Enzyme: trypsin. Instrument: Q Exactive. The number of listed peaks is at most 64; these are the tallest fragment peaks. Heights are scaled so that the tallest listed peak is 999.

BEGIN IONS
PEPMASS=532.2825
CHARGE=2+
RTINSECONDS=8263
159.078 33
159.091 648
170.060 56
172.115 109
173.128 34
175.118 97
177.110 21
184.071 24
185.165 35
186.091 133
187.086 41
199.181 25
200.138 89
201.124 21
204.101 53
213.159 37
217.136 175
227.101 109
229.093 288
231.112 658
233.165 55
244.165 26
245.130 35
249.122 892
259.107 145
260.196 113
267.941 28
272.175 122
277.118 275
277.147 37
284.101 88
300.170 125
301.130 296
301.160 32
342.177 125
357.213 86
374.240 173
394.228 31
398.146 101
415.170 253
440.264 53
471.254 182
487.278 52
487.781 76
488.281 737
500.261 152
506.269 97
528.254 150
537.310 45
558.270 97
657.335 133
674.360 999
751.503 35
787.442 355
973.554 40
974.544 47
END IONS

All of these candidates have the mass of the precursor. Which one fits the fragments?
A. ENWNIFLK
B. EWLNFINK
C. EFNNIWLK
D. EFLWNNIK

EFLWNNIK, labeled D.

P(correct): 99%
Assigned peaks:
674.360  y5
249.122  a2
488.281  y4
159.091  Imm-W
787.442  y6
301.130  internal WN
229.093  internal NN
277.118  b2
415.170  internal WNN
471.254  y4-NH3
374.240  y3
528.254  internal LWNN
259.107  b2-H2O
657.335  y5-NH3
342.177  internal NNI
300.170  internal LW
272.175  internal LW-CO
260.196  y2
558.270  b4-H2O
357.213  y3-NH3
394.228  y6++